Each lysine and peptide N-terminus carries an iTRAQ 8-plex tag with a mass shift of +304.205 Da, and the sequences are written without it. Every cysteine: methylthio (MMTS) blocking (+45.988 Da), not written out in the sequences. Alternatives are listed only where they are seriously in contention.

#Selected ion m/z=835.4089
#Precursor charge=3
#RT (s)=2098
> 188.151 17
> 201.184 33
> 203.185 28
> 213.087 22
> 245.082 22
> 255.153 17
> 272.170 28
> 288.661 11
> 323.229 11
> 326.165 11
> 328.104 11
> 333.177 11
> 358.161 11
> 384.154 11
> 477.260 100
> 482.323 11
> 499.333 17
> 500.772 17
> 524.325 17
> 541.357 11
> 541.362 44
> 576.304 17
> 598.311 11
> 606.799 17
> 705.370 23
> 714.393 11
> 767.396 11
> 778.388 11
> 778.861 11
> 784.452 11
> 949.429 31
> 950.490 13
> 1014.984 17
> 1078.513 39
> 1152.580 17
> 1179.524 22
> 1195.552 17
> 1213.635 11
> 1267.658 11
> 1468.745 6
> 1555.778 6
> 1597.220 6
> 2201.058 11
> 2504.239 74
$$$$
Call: GDVEEDETIPDSEQDIRPR, confident
Modified residues: only the fixed ones | Elemental formula: C96[13C]7H166N29[15N]O42 | Calculated mass: 2503.1981 Da | Error: +2.7 ppm | Matched intensity: 37% | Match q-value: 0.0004 | Source protein: Transportin-1 (TNPO1, Q92973) | Species: Homo sapiens | Precursor neutral mass: 2503.205 Da
Fragment annotation:
ion	m/z
y2	272.170
int VEE	358.161
b2	477.260
y8 2+	500.772
y4-NH3	524.325
y4	541.357
y10 2+	606.799
b4	705.370
y13 2+	778.388
y6	784.452
b6	949.429
b8	1179.524
y10-NH3	1195.552
y13	1555.778

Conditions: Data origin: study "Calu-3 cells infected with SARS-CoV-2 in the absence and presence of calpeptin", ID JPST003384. The sample derives from Homo sapiens. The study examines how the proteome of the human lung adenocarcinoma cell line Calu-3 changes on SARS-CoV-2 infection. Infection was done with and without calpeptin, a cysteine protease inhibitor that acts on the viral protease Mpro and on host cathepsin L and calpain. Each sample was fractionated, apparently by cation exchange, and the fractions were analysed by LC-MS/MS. Sample conditions: strain: Calu-3; material: cells. The protein sample was treated with trypsin for digestion. Source instrument: TripleTOF 5600.